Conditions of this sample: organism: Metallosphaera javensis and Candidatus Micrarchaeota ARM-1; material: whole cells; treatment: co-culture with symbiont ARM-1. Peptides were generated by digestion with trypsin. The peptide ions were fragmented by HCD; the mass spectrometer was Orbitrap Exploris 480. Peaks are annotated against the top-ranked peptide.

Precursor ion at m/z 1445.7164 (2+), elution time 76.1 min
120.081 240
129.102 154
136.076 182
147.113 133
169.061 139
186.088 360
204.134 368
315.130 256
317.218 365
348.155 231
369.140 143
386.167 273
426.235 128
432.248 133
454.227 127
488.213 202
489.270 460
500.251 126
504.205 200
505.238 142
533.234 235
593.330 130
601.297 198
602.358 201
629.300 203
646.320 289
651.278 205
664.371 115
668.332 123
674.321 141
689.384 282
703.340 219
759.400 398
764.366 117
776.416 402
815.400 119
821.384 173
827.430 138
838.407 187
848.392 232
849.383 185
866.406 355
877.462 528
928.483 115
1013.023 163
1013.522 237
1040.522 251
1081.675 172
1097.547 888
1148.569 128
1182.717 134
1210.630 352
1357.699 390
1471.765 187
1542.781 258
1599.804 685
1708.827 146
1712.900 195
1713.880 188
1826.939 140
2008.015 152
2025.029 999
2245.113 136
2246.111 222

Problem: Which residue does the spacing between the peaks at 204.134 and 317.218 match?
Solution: Observed 113.084, residue mass 113.084, matched to leucine or isoleucine (L/I).

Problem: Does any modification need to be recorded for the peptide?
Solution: Negative.

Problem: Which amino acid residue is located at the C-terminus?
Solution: K, lysine.

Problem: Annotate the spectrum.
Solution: 147.113 y1; 204.134 y2; 317.218 y3; 432.248 y4; 489.270 y5; 689.384 y7; 776.416 y8; 877.462 y9; 1040.522 y10; 1097.547 y11; 1210.630 y12; 1357.699 y13; 1542.781 y15; 1599.804 y16; 1712.900 y17; 1826.939 y18; 2025.029 y20; 1013.023 y20^2; 2245.113 y22; 186.088 b2; 315.130 b3; 386.167 b4; 533.234 b5; 646.320 b6; 703.340 b7; 866.406 b8; 129.102 y1-18; 2008.015 y20-17; 169.061 b2-17; 369.140 b4-17; 629.300 b6-17; 848.392 b8-18; 849.383 b8-17; 505.238 a5; 838.407 a8; 348.155 int EAF; 426.235 int PTNL; 120.081 imm F; 136.076 imm Y; 1013.522 y20^2 iso1; 2246.111 y22 iso1

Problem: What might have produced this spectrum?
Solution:
#1 GQEAFLGYPTNLGGQFLGYTSSLGDIGK, probability 99%

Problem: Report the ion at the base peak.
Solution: The peak at m/z 2025.029 is y20: the last 20 residues (PTNLGGQFLGYTSSLGDIGK), charge 1+.